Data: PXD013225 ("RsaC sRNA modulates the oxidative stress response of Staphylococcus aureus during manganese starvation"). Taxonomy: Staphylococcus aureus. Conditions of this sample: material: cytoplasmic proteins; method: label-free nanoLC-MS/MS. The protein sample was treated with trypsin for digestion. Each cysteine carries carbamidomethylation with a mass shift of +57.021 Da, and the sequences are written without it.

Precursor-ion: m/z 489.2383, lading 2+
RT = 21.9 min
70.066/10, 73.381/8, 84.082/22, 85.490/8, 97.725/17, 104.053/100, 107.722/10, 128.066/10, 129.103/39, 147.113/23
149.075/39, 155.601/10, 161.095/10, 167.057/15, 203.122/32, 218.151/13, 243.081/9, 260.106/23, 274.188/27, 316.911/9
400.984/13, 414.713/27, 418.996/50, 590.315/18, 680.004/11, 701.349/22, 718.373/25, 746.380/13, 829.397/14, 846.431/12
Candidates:
- MQQGESVAK (confidence 0.99)
Chemical formula: C39H68N12O15S
Precursor mass error: -2.8 ppm
Share of listed intensity explained: 54%
Bond coverage: 5 of 8
Organism: Staphylococcus aureus
Neutral mass: 976.462 Da
Peaks accounted for:
147.113	y1
218.151	y2
590.315	y6
718.373	y7
846.431	y8
260.106	b2
129.103	y1-H2O
701.349	y7-NH3
829.397	y8-NH3
414.713	y8-H2O++
243.081	b2-NH3
84.082	immonium K-NH3
104.053	immonium M